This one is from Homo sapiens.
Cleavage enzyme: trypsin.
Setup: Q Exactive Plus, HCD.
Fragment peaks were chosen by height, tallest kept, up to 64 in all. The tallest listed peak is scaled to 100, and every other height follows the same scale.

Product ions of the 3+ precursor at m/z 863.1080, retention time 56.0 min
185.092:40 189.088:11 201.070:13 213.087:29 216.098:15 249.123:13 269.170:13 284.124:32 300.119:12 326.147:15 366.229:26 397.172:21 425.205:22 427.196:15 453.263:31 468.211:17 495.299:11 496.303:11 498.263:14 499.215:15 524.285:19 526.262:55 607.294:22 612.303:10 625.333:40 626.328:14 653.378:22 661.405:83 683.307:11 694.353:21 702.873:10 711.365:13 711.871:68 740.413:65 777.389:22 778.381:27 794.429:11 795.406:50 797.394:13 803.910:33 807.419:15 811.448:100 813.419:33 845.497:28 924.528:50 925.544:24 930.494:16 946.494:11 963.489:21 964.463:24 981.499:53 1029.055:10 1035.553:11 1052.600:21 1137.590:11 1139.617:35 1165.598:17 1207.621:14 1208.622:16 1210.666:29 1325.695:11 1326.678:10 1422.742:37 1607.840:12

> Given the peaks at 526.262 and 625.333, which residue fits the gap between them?
For a gap of 99.071, the match is valine (V), with residue mass 99.068.

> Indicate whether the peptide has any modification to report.
Yes, it has a SILAC label on K26.

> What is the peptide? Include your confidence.
- TPNNVVSTPAPSPDASQLASSLSSQK[+4.0251] 98%

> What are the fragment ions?
int. PS at 185.092, int. ST at 189.088, int. PD at 213.087, int. SQ at 216.098, int. PDA at 284.124, int. SPD at 300.119, int. PNN at 326.147, y3 at 366.229, int. PSPD at 397.172, b4 at 427.196, y4 at 453.263, int. PSPDA at 468.211, int. PDASQ at 499.215, int. PNNVV at 524.285, b5 at 526.262, int. PDASQL at 612.303, b6 at 625.333, y6 at 653.378, b7-18 at 694.353, y14-18^2+ at 702.873, y14^2+ at 711.871, y7 at 740.413, y8-17 at 794.429, b8-18 at 795.406, y16^2+ at 803.910, y8 at 811.448, b8 at 813.419, y9 at 924.528, b10-18 at 963.489, b10-17 at 964.463, b10 at 981.499, y10-17 at 1035.553, y10 at 1052.600, a12 at 1137.590, y11 at 1139.617, b12 at 1165.598, y12 at 1210.666, y13 at 1325.695, y14 at 1422.742

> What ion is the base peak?
The annotation at m/z 811.448 is y8, which stands for the last 8 residues (ASSLSSQK), charge 1+.

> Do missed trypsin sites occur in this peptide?
Missed cleavages: none.